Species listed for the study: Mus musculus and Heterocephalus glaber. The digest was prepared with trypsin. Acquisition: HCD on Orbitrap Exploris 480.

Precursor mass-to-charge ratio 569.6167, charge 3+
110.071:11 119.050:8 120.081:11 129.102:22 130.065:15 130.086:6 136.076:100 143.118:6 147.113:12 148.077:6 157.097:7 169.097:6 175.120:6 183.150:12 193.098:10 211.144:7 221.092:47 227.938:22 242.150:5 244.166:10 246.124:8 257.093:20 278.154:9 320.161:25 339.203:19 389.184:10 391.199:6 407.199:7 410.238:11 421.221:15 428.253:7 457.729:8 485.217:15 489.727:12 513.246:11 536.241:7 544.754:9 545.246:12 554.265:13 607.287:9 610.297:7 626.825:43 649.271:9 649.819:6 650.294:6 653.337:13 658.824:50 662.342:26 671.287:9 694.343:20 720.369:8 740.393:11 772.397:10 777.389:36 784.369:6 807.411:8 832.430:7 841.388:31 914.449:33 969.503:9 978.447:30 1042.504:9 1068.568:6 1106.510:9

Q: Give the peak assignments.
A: immonium H 110.07, GV-CO internal 129.10, immonium Y 136.08, GV internal 157.10, AP internal 169.10, y1 175.12, PL-CO internal 183.15, a2 193.10, PL internal 211.14, b2 221.09, LQ internal 242.15, b3 320.16, PLQ internal 339.20, b4 391.20, APLQ internal 410.24, y3-CH4SO 421.22, y8-CH4SO^2 457.73, y3 485.22, y8^2 489.73, y9-H2O^2 544.75, y9-NH3^2 545.25, y5-CH4SO 607.29, y10^2 610.30, y11-CH4SO^2 626.83, y11-H2O^2 649.82, y11^2 658.82, y12-CH4SO^2 662.34, y5 671.29, y12^2 694.34, y6-CH4SO 720.37, y14-CH4SO^2 740.39, y14^2 772.40, y7-CH4SO 777.39, y6 784.37, y7 841.39, y8-CH4SO 914.45, y8 978.45, y9-CH4SO 1042.50, y9 1106.51

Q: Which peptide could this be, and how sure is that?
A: YGVAPLQHGLADYM(+15.99)R, high